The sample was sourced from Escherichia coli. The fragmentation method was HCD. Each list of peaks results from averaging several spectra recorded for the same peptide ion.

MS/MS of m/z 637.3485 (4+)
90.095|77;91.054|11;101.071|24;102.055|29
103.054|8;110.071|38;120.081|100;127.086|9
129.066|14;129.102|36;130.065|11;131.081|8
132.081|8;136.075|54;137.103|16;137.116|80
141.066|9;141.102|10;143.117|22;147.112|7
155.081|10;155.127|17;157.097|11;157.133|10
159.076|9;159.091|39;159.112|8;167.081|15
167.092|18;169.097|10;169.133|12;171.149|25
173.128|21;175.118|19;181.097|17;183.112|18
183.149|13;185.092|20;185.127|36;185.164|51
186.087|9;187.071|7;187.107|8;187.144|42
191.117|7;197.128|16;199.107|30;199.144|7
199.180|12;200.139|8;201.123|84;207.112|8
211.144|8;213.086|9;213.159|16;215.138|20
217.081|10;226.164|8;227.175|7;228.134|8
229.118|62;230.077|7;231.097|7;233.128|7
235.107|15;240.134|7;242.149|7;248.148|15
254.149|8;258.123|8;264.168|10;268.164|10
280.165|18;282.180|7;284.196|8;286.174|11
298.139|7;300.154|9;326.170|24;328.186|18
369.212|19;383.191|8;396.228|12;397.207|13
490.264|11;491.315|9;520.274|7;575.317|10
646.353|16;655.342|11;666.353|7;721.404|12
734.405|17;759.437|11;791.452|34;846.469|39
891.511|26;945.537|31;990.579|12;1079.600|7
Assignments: y1 = 155.127; y2 = 226.164; y4 = 491.315; y6 = 721.404; y8 = 891.511; y9 = 990.579; b2 = 213.159; y1-18 = 137.116; a2 = 185.164; E immonium = 102.055; Y immonium = 136.075; W immonium = 159.091
Shortlist:
  VIPSIAYTEPEVAWVGLTEK[+8.0142]EAK[+8.0142]: strong
Mods: a heavy SILAC label on K20 and a heavy SILAC label on K23 | Elemental formula: C105[13C]12H184N22[15N]4O36 | Calculated mass: 2545.3651 Da | Explained intensity: 19% | Bond coverage: 7 of 22 | Protein match: Dihydrolipoyl dehydrogenase (lpdA, P0A9P0) | Protein positions: 346-368 | Residues whose order the peaks leave open: V1-I2, P3-W14, G16-L17, T18-E19, K20-E21